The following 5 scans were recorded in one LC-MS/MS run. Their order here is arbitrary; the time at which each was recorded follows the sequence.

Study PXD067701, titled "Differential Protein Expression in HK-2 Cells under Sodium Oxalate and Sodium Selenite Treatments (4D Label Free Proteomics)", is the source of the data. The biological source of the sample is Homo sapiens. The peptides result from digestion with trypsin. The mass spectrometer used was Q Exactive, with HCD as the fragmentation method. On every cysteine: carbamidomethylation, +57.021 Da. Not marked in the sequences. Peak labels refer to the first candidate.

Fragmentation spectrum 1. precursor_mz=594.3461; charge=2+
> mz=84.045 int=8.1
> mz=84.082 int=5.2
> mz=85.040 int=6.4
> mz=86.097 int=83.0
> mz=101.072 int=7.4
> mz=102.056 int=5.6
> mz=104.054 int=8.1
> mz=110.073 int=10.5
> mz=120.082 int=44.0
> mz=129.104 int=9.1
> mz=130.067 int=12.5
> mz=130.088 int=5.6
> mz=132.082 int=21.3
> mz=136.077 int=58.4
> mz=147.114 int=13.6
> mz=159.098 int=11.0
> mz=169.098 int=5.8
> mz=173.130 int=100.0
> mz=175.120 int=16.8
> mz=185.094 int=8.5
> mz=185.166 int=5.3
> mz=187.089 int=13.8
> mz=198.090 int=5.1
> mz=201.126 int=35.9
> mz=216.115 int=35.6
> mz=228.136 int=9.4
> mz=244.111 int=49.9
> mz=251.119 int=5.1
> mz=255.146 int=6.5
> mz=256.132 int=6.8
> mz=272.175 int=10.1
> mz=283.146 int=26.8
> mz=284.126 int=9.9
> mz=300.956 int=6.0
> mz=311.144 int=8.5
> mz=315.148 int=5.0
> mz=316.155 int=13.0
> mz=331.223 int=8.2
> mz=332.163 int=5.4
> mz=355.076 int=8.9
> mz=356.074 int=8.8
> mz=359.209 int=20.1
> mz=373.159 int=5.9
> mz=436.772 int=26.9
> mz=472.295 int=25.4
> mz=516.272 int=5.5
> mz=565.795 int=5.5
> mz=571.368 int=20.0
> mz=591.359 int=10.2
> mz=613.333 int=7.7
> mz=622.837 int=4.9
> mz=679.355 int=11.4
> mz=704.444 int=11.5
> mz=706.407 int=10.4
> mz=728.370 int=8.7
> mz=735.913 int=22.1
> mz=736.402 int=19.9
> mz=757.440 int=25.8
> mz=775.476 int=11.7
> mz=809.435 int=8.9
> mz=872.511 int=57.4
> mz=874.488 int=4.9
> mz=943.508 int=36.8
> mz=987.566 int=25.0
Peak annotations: 84.08: Imm-K-NH3; 86.10: Imm-L/I; 104.05: Imm-M; 129.10: y1-H2O; 130.09: y1-NH3; 147.11: y1; 173.13: a2; 201.13: b2; 284.13: internal DPA; 316.16: b3; 436.77: y8++; 591.36: y5; 704.44: y6; 775.48: y7; 987.57: y9
Possible sequences: {"SIDPALSMLIK": 0.99}
RT: 94.0 min

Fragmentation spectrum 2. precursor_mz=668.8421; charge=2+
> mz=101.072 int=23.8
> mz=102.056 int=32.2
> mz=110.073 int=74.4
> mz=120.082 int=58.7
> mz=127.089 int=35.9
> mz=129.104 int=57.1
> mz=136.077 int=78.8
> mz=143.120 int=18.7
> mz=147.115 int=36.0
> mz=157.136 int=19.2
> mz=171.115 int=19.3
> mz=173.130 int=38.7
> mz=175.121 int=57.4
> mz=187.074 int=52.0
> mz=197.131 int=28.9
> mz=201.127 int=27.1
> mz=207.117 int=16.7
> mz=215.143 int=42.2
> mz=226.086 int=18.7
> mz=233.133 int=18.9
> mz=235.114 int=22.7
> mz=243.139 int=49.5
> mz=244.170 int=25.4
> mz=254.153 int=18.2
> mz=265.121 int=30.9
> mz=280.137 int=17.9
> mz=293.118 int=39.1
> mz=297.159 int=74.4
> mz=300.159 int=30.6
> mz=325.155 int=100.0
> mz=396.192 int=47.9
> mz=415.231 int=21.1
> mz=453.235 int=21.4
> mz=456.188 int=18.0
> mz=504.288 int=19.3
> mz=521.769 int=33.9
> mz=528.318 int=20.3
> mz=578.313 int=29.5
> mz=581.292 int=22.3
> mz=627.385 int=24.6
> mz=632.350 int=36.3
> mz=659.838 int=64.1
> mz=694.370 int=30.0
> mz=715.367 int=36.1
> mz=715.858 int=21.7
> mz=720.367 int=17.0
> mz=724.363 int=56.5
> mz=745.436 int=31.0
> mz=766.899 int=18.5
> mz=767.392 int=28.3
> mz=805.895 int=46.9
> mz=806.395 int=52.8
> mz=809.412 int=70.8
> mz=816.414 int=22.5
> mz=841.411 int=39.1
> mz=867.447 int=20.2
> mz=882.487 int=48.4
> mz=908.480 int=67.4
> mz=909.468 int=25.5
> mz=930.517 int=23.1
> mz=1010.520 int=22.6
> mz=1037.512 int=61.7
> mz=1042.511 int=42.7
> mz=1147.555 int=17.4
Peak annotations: 101.07: Imm-Q; 102.06: Imm-E; 120.08: Imm-F; 175.12: y1; 187.07: b2; 300.16: b3; 396.19: y6-H2O++; 453.24: y3; 581.29: y4; 659.84: p-H2O++; 694.37: y5; 809.41: y6; 908.48: y7; 1037.51: y8
Possible sequences: {"GEIEVDIQFMR": 0.99}
RT: 80.4 min

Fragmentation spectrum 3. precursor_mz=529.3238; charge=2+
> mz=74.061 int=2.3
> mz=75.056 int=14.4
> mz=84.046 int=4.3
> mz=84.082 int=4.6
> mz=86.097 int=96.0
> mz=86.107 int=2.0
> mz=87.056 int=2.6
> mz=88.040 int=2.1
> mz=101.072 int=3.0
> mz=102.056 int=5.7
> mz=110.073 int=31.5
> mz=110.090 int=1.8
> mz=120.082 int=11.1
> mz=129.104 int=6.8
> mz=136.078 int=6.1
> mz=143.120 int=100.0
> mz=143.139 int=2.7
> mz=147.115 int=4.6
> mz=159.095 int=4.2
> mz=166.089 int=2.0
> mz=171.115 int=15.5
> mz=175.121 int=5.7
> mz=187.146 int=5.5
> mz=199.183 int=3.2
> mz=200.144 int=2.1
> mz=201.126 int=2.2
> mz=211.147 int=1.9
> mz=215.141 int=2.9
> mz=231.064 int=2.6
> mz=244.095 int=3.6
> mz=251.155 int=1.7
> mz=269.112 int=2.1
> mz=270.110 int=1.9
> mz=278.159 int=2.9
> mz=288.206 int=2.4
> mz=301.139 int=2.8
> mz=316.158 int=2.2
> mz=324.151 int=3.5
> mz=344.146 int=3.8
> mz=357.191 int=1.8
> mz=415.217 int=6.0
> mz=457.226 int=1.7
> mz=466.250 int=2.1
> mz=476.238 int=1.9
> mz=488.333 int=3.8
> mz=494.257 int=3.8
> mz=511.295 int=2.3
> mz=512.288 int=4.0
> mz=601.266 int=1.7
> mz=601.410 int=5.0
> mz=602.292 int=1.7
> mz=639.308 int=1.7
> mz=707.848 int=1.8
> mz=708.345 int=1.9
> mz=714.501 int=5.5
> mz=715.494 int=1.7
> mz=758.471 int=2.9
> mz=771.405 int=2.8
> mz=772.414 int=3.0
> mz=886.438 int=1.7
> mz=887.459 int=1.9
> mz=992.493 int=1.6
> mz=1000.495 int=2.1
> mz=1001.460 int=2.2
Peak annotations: 74.06: Imm-T; 86.10: Imm-L/I; 88.04: a1; 175.12: y1; 231.06: b2; 316.16: a3; 344.15: b3; 457.23: b4; 488.33: y4; 601.41: y5; 714.50: y6
Possible sequences: {"DDILILTVR": 0.90}
RT: 85.2 min

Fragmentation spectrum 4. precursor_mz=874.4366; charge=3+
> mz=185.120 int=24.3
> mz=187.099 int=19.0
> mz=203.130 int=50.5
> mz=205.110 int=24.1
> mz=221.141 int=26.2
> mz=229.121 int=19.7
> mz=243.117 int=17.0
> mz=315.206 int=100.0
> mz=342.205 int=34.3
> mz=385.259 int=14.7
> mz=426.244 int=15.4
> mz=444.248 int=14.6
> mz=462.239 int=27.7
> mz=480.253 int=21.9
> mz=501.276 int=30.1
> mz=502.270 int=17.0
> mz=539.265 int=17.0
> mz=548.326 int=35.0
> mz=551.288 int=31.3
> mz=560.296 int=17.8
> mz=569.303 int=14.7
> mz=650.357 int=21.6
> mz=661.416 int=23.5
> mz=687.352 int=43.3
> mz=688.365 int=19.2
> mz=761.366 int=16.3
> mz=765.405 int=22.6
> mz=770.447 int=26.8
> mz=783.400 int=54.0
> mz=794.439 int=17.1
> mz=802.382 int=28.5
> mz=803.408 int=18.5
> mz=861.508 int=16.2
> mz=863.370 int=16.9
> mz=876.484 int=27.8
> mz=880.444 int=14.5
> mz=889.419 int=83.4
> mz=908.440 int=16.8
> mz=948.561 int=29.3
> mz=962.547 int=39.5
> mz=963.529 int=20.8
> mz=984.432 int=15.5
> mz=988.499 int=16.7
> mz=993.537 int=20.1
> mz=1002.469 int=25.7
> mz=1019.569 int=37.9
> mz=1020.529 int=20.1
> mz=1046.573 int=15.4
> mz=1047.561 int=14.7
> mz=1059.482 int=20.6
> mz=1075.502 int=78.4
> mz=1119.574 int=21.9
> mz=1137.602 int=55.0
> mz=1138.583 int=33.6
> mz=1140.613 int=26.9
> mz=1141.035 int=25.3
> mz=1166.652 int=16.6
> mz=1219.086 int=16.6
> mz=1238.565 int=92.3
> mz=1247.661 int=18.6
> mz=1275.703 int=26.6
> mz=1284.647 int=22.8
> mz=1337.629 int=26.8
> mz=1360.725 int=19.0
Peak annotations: 315.21: y3; 426.24: y4-H2O; 444.25: y4; 480.25: b5-H2O; 501.28: y5; 502.27: internal PLSGF; 551.29: b6-H2O; 569.30: b6; 650.36: b7-H2O; 687.35: y6; 783.40: b8; 802.38: y7; 880.44: b9; 889.42: y8; 993.54: b10; 1075.50: y9; 1119.57: b12-H2O; 1137.60: b12; 1238.57: y10; 1284.65: b13; 1337.63: y11
Possible sequences: {"EPASIAVDPLSGFVYWSDWGEPAK": 0.99}
RT: 142.0 min

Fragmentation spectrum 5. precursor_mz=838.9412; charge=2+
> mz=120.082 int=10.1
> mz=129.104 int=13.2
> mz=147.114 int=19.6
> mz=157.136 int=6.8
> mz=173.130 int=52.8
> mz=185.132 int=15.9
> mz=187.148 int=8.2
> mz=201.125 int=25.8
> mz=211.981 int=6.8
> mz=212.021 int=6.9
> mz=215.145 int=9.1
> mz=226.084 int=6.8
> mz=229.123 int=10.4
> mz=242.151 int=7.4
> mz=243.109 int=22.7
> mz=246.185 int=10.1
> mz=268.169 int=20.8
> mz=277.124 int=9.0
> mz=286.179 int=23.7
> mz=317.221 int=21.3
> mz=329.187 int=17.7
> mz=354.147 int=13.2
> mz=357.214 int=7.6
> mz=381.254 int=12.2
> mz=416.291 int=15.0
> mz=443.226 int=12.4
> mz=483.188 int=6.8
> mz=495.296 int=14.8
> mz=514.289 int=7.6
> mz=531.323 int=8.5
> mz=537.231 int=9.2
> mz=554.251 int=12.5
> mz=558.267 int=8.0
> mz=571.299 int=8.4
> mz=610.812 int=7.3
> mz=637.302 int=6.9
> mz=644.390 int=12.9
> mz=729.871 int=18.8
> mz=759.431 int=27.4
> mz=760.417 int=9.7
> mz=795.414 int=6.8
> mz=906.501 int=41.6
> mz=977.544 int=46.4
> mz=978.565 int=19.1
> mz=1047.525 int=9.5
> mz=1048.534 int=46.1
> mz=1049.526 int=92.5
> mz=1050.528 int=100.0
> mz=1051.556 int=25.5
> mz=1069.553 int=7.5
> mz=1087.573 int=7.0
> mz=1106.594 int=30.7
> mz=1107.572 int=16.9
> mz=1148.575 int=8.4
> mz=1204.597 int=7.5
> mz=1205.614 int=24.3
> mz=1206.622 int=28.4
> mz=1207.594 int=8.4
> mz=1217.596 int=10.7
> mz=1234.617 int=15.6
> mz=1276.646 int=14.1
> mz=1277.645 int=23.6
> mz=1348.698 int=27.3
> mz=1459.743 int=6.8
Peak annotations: 120.08: Imm-F; 129.10: y1-H2O; 147.11: y1; 173.13: a2; 201.13: b2; 246.19: y2; 317.22: y3; 329.19: b3; 416.29: y4; 443.23: b4; 514.29: y5-NH3; 531.32: y5; 554.25: b5-NH3; 571.30: b5; 644.39: y6; 729.87: y13-H2O++; 759.43: y7; 795.41: y14++; 906.50: y8; 977.54: y9; 1106.59: y10; 1217.60: y11-NH3; 1234.62: y11; 1348.70: y12; 1459.74: y13-NH3
Possible sequences: {"SIQNQEAFDLDVAVK": 0.99}
RT: 63.6 min